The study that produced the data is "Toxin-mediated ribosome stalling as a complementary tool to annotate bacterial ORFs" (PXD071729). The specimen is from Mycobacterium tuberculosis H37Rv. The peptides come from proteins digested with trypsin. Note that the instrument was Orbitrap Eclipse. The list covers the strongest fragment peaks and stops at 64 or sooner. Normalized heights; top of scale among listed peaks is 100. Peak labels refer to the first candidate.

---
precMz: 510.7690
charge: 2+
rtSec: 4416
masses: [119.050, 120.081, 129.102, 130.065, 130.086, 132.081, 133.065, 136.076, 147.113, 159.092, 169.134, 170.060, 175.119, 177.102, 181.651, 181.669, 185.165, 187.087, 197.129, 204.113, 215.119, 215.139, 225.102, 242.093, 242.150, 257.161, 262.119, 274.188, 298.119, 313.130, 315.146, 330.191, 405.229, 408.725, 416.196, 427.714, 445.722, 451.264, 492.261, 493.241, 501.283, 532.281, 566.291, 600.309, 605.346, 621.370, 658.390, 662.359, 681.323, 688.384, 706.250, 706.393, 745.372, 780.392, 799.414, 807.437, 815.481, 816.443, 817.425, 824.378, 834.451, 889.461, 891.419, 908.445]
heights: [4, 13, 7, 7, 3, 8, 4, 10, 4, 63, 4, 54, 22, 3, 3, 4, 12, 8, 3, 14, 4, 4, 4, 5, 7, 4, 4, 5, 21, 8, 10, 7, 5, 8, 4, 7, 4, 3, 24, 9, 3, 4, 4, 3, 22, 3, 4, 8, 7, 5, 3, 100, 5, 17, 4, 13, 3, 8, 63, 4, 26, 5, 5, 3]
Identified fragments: 159.092 immonium W | 175.119 y1 | 197.129 int(TL-H2O) | 215.139 int(TL) | 257.161 y2-NH3 | 274.188 y2 | 298.119 b2-NH3 | 315.146 b2 | 405.229 y3 | 408.725 y7-H2O(2+) | 416.196 b3 | 492.261 y4 | 605.346 y5 | 688.384 y6-H2O | 706.393 y6 | 816.443 y7-H2O | 817.425 y7-NH3 | 834.451 y7
Sequences that fit:
1. WQTLSMVR, probability 0.99
Theoretical neutral mass: 1019.5222 Da
Bond coverage: 7 of 7
Observed mass: 1019.523 Da
Order not shown by the fragments: none